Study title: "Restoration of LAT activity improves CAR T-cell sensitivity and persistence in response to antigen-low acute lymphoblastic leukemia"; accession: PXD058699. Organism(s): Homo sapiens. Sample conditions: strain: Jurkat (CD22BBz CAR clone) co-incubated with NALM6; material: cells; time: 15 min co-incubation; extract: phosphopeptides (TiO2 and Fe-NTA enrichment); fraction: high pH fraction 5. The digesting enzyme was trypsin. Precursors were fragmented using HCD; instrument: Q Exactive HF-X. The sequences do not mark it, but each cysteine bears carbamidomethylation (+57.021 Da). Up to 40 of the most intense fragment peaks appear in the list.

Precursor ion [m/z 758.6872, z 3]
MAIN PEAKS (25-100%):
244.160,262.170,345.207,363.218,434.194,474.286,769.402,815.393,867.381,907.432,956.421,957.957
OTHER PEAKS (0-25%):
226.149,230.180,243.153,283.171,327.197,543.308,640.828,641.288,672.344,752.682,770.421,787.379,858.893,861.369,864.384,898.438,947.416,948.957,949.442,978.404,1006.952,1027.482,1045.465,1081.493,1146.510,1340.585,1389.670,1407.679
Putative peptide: EK[+4.0251]TPSPK[+4.0251]EEDEEPES[+79.9663]PPEK[+4.0251]
Confidence in the match: 0.99
Modified residues: a SILAC label on K2, a SILAC label on K7, phosphorylation on S15 and a SILAC label on K19
Elemental formula: C92H133[2H]12N22O42P
Calculated monoisotopic mass: 2273.0378 Da
Bond coverage: 6 of 18
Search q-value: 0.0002
From protein: Nuclear ubiquitous casein and cyclin-dependent kinase substrate 1 (NUCKS1, Q9H1E3)
Position in protein: 200-218
Organism: Homo sapiens
Interpreted peaks: 230.18 is internal PK[+4.0251], 244.16 is b2-H2O, 262.17 is b2, 345.21 is b3-H2O, 363.22 is b3, 434.19 is y7^2, 474.29 is y4, 543.31 is y5-H3PO4, 641.29 is y5, 672.34 is y6-H3PO4, 752.68 is prec-H2O^3, 769.40 is y7-H3PO4, 815.39 is y14-H3PO4^2, 864.38 is y14^2, 867.38 is y7, 898.44 is y8-H3PO4, 907.43 is y16-H3PO4^2, 947.42 is y16-H2O^2, 948.96 is b17-H3PO4^2, 956.42 is y16^2, 957.96 is y17-H3PO4^2, 978.40 is y8-H2O, 1006.95 is y17^2, 1027.48 is y9-H3PO4, 1389.67 is b12-H2O, 1407.68 is b12